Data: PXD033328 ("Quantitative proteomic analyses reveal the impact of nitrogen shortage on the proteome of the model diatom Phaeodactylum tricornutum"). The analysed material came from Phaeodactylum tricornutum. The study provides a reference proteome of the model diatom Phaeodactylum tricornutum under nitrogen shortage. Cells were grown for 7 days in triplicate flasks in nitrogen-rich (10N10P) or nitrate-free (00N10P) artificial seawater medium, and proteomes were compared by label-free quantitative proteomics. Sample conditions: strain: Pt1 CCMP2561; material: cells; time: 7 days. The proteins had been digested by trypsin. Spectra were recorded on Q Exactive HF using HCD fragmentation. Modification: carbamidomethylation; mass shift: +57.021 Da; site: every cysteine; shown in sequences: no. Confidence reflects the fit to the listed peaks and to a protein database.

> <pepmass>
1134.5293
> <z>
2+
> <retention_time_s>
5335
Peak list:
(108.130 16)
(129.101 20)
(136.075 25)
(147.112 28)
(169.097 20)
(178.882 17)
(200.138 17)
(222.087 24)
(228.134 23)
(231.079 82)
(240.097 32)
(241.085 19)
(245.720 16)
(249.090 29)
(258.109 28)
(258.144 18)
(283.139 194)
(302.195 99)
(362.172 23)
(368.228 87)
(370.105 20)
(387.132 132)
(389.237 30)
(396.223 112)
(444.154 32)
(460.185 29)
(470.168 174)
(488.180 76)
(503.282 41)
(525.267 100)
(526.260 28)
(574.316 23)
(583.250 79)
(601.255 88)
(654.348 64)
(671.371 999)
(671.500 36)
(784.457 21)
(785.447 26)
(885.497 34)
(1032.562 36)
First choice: EQM(ox)TLCDAGDVFTIPANLEK, probability 90%
Explained intensity: 77%; Bonds covered: 9 of 19; Taxon: Phaeodactylum tricornutum; Precursor neutral mass: 2267.044 Da
Peak assignments: y1 147.11, y3 389.24, y4 503.28, y5 574.32, y6 671.37, y7 784.46, y8 885.50, y9 1032.56, b2 258.11, y1-H2O 129.10, y2-H2O 258.14, y6-NH3 654.35, b2-H2O 240.10, b2-NH3 241.09, b3-H2O 387.13, b4-H2O 488.18, b5-H2O 601.26, int. PA 169.10, int. NL-CO 200.14, int. NL 228.13, int. M(ox)T-H2O 231.08, int. M(ox)T 249.09, int. PAN 283.14, int. M(ox)TL 362.17, int. IPAN 396.22, int. LCDA 460.19, int. PANLE 525.27